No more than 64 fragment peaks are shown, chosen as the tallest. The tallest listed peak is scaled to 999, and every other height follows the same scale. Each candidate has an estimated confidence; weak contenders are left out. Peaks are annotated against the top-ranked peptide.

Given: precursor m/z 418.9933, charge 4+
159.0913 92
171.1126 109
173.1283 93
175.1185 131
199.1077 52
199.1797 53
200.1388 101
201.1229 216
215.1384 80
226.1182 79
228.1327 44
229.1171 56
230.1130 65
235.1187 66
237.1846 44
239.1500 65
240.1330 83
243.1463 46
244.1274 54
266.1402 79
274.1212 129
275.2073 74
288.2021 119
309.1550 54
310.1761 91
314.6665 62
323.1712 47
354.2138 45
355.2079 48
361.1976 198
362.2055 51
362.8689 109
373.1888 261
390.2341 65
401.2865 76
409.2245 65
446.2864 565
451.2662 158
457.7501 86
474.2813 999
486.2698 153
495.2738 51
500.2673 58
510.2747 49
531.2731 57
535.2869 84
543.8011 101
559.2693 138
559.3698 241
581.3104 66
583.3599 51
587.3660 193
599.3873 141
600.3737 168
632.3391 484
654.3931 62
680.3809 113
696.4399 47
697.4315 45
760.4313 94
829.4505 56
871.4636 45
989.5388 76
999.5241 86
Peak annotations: {"y2": 310.18, "y4": 535.29, "y5": 632.34, "y6": 760.43, "y8": 989.54, "y8(2+)": 495.27, "y9(2+)": 543.80, "y9(3+)": 362.87, "b3": 361.20, "b4": 474.28, "b5": 587.37, "y7-17": 871.46, "y8-18(2+)": 486.27, "a4": 446.29, "a5": 559.37, "int PPQ": 323.17, "int QKP": 354.21, "int QKPP": 451.27}
What it could be: {"RFGLLPTQKPPQKY": 0.99}
Molecular formula: C79H125N21O19; Monoisotopic mass: 1671.9461 Da; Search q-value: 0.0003; Neutral mass: 1671.944 Da; Order not shown by the fragments: R1-G3, T7-Q8, P11-Q12, K13-Y14

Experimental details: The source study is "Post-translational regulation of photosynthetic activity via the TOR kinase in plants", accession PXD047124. The biological material was derived from Nicotiana benthamiana. Experimental condition: material: leaf; treatment: vehicle (DMSO). The digesting enzyme was trypsin. MS2 spectra: HCD, acquired on Q Exactive.